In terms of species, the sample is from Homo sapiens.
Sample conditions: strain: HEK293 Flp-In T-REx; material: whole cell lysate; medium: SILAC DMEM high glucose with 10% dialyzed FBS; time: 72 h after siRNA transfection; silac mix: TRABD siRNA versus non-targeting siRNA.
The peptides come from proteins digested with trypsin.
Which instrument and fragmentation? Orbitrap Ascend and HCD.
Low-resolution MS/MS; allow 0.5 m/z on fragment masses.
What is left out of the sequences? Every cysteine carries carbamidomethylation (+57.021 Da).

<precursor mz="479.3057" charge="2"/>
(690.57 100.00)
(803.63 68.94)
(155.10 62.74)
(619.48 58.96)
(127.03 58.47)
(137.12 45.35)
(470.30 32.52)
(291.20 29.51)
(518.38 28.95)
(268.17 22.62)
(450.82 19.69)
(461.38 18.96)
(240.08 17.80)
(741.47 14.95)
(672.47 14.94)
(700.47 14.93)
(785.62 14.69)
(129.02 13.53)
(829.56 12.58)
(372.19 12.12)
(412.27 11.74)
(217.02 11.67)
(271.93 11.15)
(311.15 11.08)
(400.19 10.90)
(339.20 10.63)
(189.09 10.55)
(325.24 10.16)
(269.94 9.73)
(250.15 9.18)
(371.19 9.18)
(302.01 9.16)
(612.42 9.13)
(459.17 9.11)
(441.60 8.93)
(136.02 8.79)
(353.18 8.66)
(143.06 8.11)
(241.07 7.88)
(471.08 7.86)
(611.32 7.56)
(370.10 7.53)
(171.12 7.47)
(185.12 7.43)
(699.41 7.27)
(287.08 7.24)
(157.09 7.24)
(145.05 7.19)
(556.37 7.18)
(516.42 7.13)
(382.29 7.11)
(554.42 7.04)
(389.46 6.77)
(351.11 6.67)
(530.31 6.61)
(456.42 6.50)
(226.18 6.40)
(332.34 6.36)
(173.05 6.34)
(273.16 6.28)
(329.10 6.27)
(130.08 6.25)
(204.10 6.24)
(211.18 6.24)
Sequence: GPLATGGIK(+8)K(+8)
Chance of being right: 99%
Error: -2.2 ppm; Explained intensity: 60%; Bond coverage: 8 of 9; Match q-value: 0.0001; Precursor neutral mass: 956.597 Da; Order taken from the database: none
Explained peaks: 291.20 [y2 +K(+8)K(+8)], 461.38 [y4 +GI], 518.38 [y5 +G], 619.48 [y6 +T], 690.57 [y7 +A], 803.63 [y8 +L], 450.82 [y9 2+ +P], 268.17 [b3 +GPL], 339.20 [b4 +A], 554.42 [b7 +TGG], 672.47 [y7-H2O], 250.15 [b3-H2O], 127.03 [a2], 311.15 [a4], 412.27 [a5], 137.12 [b2-H2O or y1-H2O], 155.10 [b2 or y1], 470.30 [precursor-H2O 2+]